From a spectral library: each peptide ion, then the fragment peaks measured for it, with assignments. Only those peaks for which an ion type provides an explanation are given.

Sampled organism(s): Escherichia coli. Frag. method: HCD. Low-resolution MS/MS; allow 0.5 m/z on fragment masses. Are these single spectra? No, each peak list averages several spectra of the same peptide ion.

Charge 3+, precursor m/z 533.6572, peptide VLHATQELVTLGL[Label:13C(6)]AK
201.2 = 72 <y2-NH3> / 337.3 = 75 <y3> / 350.2 = 172 <b3> / 381.5 = 108 <b7-H2O²⁺> / 390.3 = 124 <b7²⁺> /
394.2 = 407 <y4> / 395.3 = 65 <y4+i> / 421.3 = 126 <b4> / 507.4 = 345 <y5> / 522.4 = 172 <b5> /
539.4 = 104 <y10²⁺> / 608.5 = 999 <y6> / 609.5 = 207 <y6+i> / 650.5 = 189 <b6> / 651.4 = 73 <b6+i> /
689.5 = 96 <y7-H2O> / 707.5 = 755 <y7> / 708.5 = 256 <y7+i> / 762.4 = 86 <b7-NH3> / 779.5 = 996 <b7> /
780.5 = 321 <b7+i> / 820.7 = 195 <y8> / 892.6 = 419 <b8> / 893.5 = 160 <b8+i>
Certainty: firm

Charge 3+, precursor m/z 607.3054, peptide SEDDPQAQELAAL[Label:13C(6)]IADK
217.1 = 378 <b2> / 332.1 = 155 <b3> / 336.8 = 218 <b6²⁺> / 429.2 = 141 <y4-NH3 or b4-H2O> / 447.2 = 377 <b4> /
565.4 = 359 <y5> / 636.5 = 658 <y6> / 637.5 = 180 <y6+i> / 672.3 = 424 <b6> / 673.2 = 152 <b6+i> /
687.6 = 291 <y13²⁺> / 707.5 = 999 <y7> / 708.5 = 188 <y7+i> / 743.3 = 314 <b7> / 820.6 = 480 <y8> /
821.5 = 170 <y8+i> / 871.4 = 161 <b8> / 949.7 = 472 <y9> / 950.7 = 163 <y9+i> / 1000.4 = 427 <b9> /
1001.3 = 187 <b9+i> / 1077.6 = 201 <y10> / 1113.6 = 144 <b10>
Certainty: firm